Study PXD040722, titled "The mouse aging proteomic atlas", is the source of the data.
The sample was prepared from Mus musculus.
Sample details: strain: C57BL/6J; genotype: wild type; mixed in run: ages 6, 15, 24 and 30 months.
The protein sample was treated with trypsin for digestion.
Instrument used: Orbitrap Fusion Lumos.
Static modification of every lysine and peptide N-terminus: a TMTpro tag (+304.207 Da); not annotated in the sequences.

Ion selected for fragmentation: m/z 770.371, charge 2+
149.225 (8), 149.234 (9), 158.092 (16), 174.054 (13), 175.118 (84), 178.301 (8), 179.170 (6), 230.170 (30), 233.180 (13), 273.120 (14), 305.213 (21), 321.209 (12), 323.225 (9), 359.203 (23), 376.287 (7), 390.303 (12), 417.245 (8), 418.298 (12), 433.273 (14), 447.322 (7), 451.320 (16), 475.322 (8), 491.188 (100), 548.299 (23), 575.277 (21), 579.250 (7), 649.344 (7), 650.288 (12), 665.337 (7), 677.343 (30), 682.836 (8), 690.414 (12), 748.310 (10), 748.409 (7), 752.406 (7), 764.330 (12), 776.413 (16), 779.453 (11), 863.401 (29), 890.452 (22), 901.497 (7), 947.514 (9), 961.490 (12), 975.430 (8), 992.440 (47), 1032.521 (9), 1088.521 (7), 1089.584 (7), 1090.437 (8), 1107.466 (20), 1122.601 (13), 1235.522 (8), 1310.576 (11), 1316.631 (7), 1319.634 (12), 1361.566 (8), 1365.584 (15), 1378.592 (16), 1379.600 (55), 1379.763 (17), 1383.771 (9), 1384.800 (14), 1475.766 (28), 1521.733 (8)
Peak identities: 175.12 is y1, 579.25 is y4, 650.29 is y5, 764.33 is y6, 863.40 is y7, 992.44 is y8, 1107.47 is y9, 433.27 is b1, 548.30 is b2, 677.34 is b3, 776.41 is b4, 890.45 is b5, 961.49 is b6, 1032.52 is b7, 158.09 is y1-17, 273.12 is y2-17, 491.19 is y3-17, 1090.44 is y9-17, 649.34 is a3, 748.41 is a4, 305.21 is whole tag
Interpretation: QDEVNAAW(diox)DR
Certainty: 90%
Competing matches: none in contention
Theoretical neutral mass: 1538.7286 Da; Explained intensity: 49%; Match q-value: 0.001; Source protein: Spectrin alpha chain, erythrocytic 1 (Spta1, P08032); Location: 237-246; Observed mass: 1538.727 Da; Residues whose order the peaks leave open: W8-D9